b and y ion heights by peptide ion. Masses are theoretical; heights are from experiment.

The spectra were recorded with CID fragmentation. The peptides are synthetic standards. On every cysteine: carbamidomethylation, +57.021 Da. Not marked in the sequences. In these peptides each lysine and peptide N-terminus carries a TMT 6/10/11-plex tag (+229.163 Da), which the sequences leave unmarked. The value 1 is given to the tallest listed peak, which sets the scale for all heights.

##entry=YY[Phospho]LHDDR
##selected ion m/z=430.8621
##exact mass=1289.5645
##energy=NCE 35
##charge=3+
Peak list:
175.119 (0.35) y1
271.620 (0.33) y4++
290.146 (0.78) y2
328.162 (0.02) y5++
393.234 (0.09) b1
405.173 (0.73) y3
443.707 (0.36) b4++
449.676 (0.05) y6++
501.220 (1.00) b5++
542.232 (0.26) y4
558.734 (0.66) b6++
636.263 (0.31) b2
655.316 (0.03) y5
749.347 (0.45) b3
898.345 (0.02) y6

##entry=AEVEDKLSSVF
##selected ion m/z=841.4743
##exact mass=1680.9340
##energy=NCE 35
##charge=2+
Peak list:
301.207 (0.07) b1
430.250 (0.17) b2
512.797 (0.02) y7++
529.318 (0.10) b3
552.303 (0.02) y5
565.827 (0.17) b6++
577.319 (0.07) y8++
622.369 (0.31) b7++
658.361 (0.19) b4
665.885 (0.40) b8++
691.374 (0.06) y10++
709.401 (0.86) b9++
758.935 (1.00) b10++
773.388 (0.79) b5
909.561 (0.61) y6
1024.588 (0.14) y7
1130.646 (0.03) b6
1153.630 (0.12) y8
1243.730 (0.03) b7
1252.699 (0.13) y9
1381.741 (0.08) y10

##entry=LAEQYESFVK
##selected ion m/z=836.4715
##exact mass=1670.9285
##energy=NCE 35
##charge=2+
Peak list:
343.254 (0.45) b1
376.276 (0.91) y1
414.291 (0.33) b2
419.747 (0.02) y5++
475.344 (0.36) y2
501.279 (0.02) y6++
543.334 (0.60) b3
565.308 (0.03) y7++
622.413 (0.32) y3
629.829 (0.02) y8++
665.348 (0.06) y9++
671.393 (0.79) b4
709.445 (1.00) y4
963.498 (0.66) b6
1001.551 (0.61) y6
1050.531 (0.33) b7
1129.609 (0.28) y7
1197.599 (0.25) b8
1258.652 (0.38) y8
1296.667 (0.52) b9
1329.689 (0.59) y9

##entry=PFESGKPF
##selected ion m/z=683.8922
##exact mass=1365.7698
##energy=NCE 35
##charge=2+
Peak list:
263.139 (0.04) y2
447.250 (0.02) y6++
474.291 (0.11) b2
552.826 (1.00) b6++
601.353 (0.15) b7++
603.334 (0.37) b3
620.397 (0.03) y3
677.418 (0.06) y4
690.366 (0.03) b4
747.387 (0.05) b5
764.450 (0.40) y5
893.493 (0.10) y6
1040.561 (0.06) y7
1104.645 (0.05) b6

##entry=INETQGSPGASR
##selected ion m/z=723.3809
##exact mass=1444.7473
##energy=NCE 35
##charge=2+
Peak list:
262.151 (0.03) y2
316.162 (0.05) y7++
333.188 (0.01) y3
343.254 (0.31) b1
390.210 (0.05) y4
430.715 (0.02) y9++
457.297 (0.23) b2
487.262 (0.45) y5
495.236 (0.03) y10++
552.257 (0.04) y11++
574.294 (0.17) y6
586.340 (0.62) b3
631.316 (0.36) y7
687.387 (0.34) b4
759.374 (0.15) y8
815.446 (0.42) b5
860.422 (0.81) y9
872.468 (0.30) b6
959.500 (1.00) b7
989.465 (0.19) y10
1056.552 (0.03) b8
1103.508 (1.00) y11
1113.574 (0.09) b9
1184.611 (0.15) b10
1271.643 (0.27) b11

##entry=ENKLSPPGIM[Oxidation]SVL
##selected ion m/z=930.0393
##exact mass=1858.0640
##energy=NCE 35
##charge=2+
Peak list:
473.256 (0.03) b2
641.382 (0.09) b8++
697.924 (0.47) b9++
732.396 (0.06) y7
771.442 (0.34) b10++
814.958 (0.41) b11++
829.449 (0.69) y8
830.514 (0.50) b3
864.492 (0.91) b12++
916.481 (0.06) y9
943.598 (0.16) b4
1029.565 (0.03) y10
1030.630 (1.00) b5
1394.841 (0.06) b9

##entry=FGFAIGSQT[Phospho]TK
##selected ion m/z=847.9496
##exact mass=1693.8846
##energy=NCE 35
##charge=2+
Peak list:
376.276 (0.45) y1
377.239 (0.22) b1
434.260 (0.12) b2
465.728 (0.01) y6++
477.323 (1.00) y2
522.270 (0.01) y7++
557.789 (0.02) y8++
581.328 (0.30) b3
631.323 (0.02) y9++
652.366 (0.41) b4
658.337 (0.12) y3
659.834 (0.32) y10++
765.450 (0.75) b5
786.396 (0.26) y4
822.471 (0.22) b6
873.428 (0.06) y5
909.503 (0.16) b7
930.450 (0.33) y6
1037.562 (0.15) b8
1043.534 (0.16) y7
1114.571 (0.12) y8
1218.576 (0.02) b9
1261.639 (0.04) y9
1318.661 (0.11) y10
1319.623 (0.07) b10

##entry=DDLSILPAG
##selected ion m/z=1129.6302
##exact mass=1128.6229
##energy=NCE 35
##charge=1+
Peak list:
345.197 (0.03) b1
460.224 (0.06) b2
573.308 (0.04) b3
660.340 (0.12) b4
773.424 (0.39) b5
886.508 (1.00) b6
983.561 (0.03) b7
1054.598 (0.09) b8

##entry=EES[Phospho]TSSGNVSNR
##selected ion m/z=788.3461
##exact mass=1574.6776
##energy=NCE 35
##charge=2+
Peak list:
289.162 (0.04) y2
359.213 (0.28) b1
367.183 (0.01) y7++
376.194 (0.26) y3
410.699 (0.01) y8++
461.223 (0.01) y9++
475.262 (0.14) y4
488.255 (0.44) b2
544.722 (0.02) y10++
589.305 (0.12) y5
646.327 (0.32) y6
655.254 (0.07) b3
733.359 (0.35) y7
756.301 (0.39) b4
820.391 (0.28) y8
843.333 (0.06) b5
921.438 (1.00) y9
930.365 (0.02) b6
987.387 (0.05) b7
1088.437 (0.18) y10
1101.430 (0.14) b8
1200.498 (0.22) b9
1217.479 (0.05) y11
1401.573 (0.06) b11

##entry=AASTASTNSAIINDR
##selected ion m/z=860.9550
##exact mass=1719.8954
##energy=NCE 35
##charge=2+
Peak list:
290.146 (0.05) y2
301.207 (0.36) b1
372.244 (0.35) b2
404.189 (0.09) y3
459.276 (0.30) b3
502.262 (0.15) y9++
517.273 (0.29) y4
560.324 (0.33) b4
630.357 (0.21) y5
631.361 (0.51) b5
701.394 (0.14) y6
710.855 (0.02) y14++
718.393 (0.31) b6
788.426 (0.20) y7
819.441 (0.14) b7
902.469 (0.21) y8
933.484 (0.20) b8
1003.517 (0.24) y9
1020.516 (0.15) b9
1090.549 (0.68) y10
1091.553 (0.66) b10
1161.586 (0.50) y11
1204.637 (0.52) b11
1262.634 (0.38) y12
1317.721 (0.28) b12
1349.666 (0.56) y13
1420.703 (0.60) y14
1431.764 (0.08) b13
1546.791 (1.00) b14

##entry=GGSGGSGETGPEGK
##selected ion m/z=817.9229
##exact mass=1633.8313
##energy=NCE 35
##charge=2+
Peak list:
287.192 (0.07) b1
344.213 (0.08) b2
376.276 (0.21) y1
431.245 (0.11) b3
433.297 (1.00) y2
473.756 (0.02) y7++
488.267 (0.15) b4
502.267 (0.02) y8++
545.288 (0.17) b5
545.783 (0.02) y9++
562.340 (0.07) y3
574.293 (0.01) y10++
602.804 (0.02) y11++
632.320 (0.24) b6
646.320 (0.02) y12++
659.393 (0.52) y4
689.342 (0.28) b7
716.414 (0.71) y5
919.432 (0.47) b9
946.504 (0.07) y7
976.453 (0.34) b10
1003.526 (0.27) y8
1073.506 (0.06) b11
1090.558 (0.14) y9
1147.579 (0.13) y10
1202.549 (0.84) b12
1204.601 (0.19) y11
1259.570 (0.13) b13
1291.633 (0.10) y12
1348.654 (0.09) y13